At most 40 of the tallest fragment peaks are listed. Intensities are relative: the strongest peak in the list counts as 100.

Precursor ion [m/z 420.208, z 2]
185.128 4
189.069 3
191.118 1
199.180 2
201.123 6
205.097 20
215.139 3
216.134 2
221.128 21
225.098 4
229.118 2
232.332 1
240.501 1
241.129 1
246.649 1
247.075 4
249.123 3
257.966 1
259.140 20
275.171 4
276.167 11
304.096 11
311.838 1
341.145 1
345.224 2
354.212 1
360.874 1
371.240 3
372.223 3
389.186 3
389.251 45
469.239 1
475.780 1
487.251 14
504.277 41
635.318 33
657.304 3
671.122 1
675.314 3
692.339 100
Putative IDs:
- FGMDITR	0.99
Matched intensity: 83%
Cleavages seen: 5 of 6
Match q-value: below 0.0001
Protein: DNA-directed RNA polymerase subunit alpha (rpoA, Q8KAJ8)
Precursor neutral mass: 838.401 Da
Stretches of unproven order: T6-R7
Fragment annotation:
mz,ion
189.069,GM internal
201.123,DI-CO internal
205.097,b(2)
215.139,IT internal
229.118,DI internal
247.075,MD internal
259.140,y(2)-NH3
276.167,y(2)
304.096,GMD internal
371.240,y(3)-H2O
372.223,y(3)-NH3
389.251,y(3)
487.251,y(4)-NH3
504.277,y(4)
635.318,y(5)
675.314,y(6)-NH3
692.339,y(6)

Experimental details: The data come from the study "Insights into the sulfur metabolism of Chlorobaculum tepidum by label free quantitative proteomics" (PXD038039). The sample originates from Chlorobaculum tepidum TLS. Sample details: material: whole cell lysate; time: 20 hours post incubation. Protease used: trypsin. Fragmented using HCD.